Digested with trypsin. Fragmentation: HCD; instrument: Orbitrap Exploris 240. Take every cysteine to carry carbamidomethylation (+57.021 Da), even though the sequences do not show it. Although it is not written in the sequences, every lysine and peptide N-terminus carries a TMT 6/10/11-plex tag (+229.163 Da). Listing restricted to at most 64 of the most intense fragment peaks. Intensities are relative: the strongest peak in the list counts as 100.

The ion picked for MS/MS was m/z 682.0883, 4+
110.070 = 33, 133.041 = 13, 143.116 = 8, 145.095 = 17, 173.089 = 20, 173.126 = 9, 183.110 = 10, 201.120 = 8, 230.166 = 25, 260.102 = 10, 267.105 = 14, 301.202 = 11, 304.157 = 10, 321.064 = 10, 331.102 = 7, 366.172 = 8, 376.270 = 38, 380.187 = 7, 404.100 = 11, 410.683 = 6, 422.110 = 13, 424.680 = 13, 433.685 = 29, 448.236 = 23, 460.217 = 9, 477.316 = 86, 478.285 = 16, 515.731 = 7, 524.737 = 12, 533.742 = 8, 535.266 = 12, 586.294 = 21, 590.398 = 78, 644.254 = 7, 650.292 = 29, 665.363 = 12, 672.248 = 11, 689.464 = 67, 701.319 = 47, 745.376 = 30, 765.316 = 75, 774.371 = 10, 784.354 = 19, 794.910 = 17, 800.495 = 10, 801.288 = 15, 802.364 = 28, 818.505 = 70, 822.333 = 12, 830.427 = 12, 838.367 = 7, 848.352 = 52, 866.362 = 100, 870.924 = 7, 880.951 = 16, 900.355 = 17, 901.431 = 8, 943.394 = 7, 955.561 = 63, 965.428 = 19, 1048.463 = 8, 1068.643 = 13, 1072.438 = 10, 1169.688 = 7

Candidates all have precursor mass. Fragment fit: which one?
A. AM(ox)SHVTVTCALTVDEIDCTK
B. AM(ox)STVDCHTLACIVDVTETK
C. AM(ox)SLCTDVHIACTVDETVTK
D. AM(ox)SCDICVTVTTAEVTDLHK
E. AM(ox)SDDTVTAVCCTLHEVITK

Option E, AM(ox)SDDTVTAVCCTLHEVITK.

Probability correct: 0.99
Peak labels: imm. H 110.070, imm. C(cam) 133.041, internal-TA-CO 145.095, internal-TA 173.089, internal-TV-CO 173.126, internal-TV-H2O 183.110, internal-TV 201.120, whole tag 230.166, internal-VC 260.102, internal-HE 267.105, b1+ 301.202, internal-CC 321.064, internal-HEV 366.172, y1+ 376.270, internal-LHE 380.187, internal-CCT-H2O 404.100, internal-CCT 422.110, b2+ 448.236, y2+ 477.316, y6++ 478.285, b3+ 535.266, b4-CH4SO+ 586.294, y3+ 590.398, b4+ 650.292, y9++ 665.363, y4+ 689.464, b5-CH4SO+ 701.319, y10++ 745.376, b5+ 765.316, y11++ 794.910, y5-H2O+ 800.495, b6-CH4SO+ 802.364, y5+ 818.505, y12++ 830.427, a6+ 838.367, b6-H2O+ 848.352, b6+ 866.362, y13++ 880.951, b7-CH4SO+ 901.431, y6+ 955.561, b7+ 965.428, b8-H2O+ 1048.463, y7+ 1068.643, y8+ 1169.688